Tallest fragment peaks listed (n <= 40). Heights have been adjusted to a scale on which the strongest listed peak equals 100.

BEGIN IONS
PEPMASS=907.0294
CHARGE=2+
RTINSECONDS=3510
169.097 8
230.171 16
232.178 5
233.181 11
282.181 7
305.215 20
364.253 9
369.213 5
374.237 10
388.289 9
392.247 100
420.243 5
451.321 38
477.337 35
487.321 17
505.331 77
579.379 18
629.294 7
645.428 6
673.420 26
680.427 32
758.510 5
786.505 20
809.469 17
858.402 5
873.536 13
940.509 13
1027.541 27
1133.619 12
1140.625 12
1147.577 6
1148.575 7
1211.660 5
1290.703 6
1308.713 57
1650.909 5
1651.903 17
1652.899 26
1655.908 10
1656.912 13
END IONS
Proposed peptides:
* (+304.21)-SIPALSMETQK(+304.21) | 90%
Formula: C67[13C]14H139N15[15N]4O24S
Error: +7.2 ppm
Matched intensity: 80%
Bonds covered: 10 of 10
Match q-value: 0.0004
Protein match: Chromosome alignment-maintaining phosphoprotein 1 (CHAMP1, Q96JM3)
Organism: Homo sapiens
Measured neutral mass: 1812.044 Da
Residues whose order the peaks leave open: none
Assigned peaks: 169.10 [PA internal]; 282.18 [IPA internal]; 305.22 [whole tag]; 364.25 [a1]; 369.21 [PALS internal]; 392.25 [b1]; 451.32 [y1]; 477.34 [a2]; 487.32 [b2-H2O]; 505.33 [b2]; 579.38 [y2]; 629.29 [PALSME internal]; 645.43 [a4]; 673.42 [b4]; 680.43 [y3]; 758.51 [a5]; 786.51 [b5]; 809.47 [y4]; 873.54 [b6]; 940.51 [y5]; 1027.54 [y6]; 1133.62 [b8]; 1140.63 [y7]; 1211.66 [y8]; 1290.70 [y9-H2O]; 1308.71 [y9]

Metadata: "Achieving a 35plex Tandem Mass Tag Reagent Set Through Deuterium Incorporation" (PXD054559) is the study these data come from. Sample origin: Homo sapiens. Conditions of this sample: material: cells. Proteins were digested with trypsin. Fragmentation used: HCD.